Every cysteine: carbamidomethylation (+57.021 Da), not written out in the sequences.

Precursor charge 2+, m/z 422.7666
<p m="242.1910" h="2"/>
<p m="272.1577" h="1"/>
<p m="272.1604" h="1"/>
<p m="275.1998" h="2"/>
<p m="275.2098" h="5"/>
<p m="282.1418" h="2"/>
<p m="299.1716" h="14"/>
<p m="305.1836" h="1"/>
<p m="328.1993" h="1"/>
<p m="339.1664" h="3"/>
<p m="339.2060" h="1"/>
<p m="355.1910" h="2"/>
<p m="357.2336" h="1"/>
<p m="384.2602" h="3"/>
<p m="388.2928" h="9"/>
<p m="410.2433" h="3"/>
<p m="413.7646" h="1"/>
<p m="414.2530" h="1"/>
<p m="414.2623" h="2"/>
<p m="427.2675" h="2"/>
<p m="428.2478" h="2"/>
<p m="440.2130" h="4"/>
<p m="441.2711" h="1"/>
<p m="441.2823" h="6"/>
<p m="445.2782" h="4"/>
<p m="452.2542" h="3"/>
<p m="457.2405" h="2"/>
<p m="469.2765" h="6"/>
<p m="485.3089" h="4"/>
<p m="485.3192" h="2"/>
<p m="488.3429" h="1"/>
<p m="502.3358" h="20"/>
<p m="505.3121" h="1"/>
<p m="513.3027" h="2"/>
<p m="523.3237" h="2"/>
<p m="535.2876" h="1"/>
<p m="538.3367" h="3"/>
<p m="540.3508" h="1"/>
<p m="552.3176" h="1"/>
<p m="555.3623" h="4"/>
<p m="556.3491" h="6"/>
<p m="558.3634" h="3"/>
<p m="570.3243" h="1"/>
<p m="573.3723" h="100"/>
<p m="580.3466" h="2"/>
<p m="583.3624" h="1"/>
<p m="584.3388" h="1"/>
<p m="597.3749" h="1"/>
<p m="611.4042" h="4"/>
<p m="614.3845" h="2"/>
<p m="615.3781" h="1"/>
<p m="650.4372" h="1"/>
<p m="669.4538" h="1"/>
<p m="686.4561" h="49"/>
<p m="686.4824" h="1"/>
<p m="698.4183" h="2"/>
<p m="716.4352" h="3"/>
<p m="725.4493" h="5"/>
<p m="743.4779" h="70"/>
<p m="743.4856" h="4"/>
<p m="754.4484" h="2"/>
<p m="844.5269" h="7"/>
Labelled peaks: 272.1604 is b3 | 275.2098 is y2 | 299.1716 is internal-LAN | 388.2928 is y3 | 413.7646 is precursor-H2O 2+ | 414.2530 is precursor-NH3 2+ | 427.2675 is internal-ANLK | 440.2130 is b5-NH3 | 457.2405 is b5 | 485.3089 is y4-NH3 | 502.3358 is y4 | 552.3176 is b6-H2O | 556.3491 is y5-NH3 | 570.3243 is b6 | 573.3723 is y5 | 686.4561 is y6 | 698.4183 is b7 | 743.4779 is y7 | 844.5269 is precursor
Best hit: TGLANLKK [secure]
Calculated mass: 843.5178 Da
Mass error: +1.0 ppm
Explained intensity: 76%
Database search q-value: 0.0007
Measured neutral mass: 843.519 Da
Residues the ladder does not order: none

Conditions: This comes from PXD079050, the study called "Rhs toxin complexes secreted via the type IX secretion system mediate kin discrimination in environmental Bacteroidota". The sample was obtained from Chryseobacterium nematophagum. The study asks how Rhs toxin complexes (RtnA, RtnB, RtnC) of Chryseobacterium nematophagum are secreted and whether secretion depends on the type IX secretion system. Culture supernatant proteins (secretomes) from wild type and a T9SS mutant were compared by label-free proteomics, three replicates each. Experimental condition: material: culture supernatant (secreted proteins); time: overnight culture; extract: TCA precipitation. The digesting enzyme was trypsin. Data acquired on timsTOF HT.